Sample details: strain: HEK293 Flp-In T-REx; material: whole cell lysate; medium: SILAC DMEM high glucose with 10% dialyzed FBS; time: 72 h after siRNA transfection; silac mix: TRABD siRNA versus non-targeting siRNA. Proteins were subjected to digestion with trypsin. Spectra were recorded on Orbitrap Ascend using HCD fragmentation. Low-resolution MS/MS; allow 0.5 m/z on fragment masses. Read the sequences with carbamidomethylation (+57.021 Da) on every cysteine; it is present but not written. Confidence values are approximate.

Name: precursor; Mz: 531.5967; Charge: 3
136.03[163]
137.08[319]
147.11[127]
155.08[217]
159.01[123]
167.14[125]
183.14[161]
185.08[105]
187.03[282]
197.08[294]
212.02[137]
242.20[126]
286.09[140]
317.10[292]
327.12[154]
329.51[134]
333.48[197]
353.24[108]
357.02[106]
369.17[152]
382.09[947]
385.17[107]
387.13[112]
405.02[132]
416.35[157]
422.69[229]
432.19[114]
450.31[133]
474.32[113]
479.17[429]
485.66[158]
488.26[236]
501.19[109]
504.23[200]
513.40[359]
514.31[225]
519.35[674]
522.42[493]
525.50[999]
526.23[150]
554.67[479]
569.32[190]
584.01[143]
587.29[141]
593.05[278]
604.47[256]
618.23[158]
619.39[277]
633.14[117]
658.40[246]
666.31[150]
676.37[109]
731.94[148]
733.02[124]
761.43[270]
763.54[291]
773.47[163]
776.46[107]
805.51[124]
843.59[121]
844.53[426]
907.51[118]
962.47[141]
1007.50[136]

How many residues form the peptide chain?
The peptide has 14 residues.

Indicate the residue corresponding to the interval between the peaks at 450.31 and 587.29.
The gap equals 136.98 and corresponds to histidine (H), which has a residue mass of 137.06.

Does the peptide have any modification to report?
Yes. To report: a heavy SILAC label on K12 and a heavy SILAC label on R14.

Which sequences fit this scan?
QAGEVTYADAHK[Label:13C(6)15N(2)]ER[Label:13C(6)15N(4)]
Match confidence: 99%
Lower-ranked matches: none in contention

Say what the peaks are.
y(1) (185.08), y(3) (450.31), y(4) (587.29), y(5) (658.40), y(6) (773.47), y(7) (844.53), y(7) 2+ (422.69), y(8) (1007.50), y(9) 2+ (554.67), y(10) 2+ (604.47), y(1)-H2O (167.14), b(2)-NH3 (183.14), b(4)-NH3 (369.17), y(4)-H2O or b(6)-NH3 (569.32), precursor-H2O 3+ (525.50), Imm-Y (136.03)

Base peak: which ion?
The peak at m/z 525.50 comes from precursor-H2O 3+, that is, the whole peptide after loss of water.

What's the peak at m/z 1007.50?
At m/z 1007.50: y(8), corresponding to the last 8 residues (YADAHKER), charge 1+.

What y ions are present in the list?
y1, y3, y4, y5, y6, y7, y8, y9 and y10.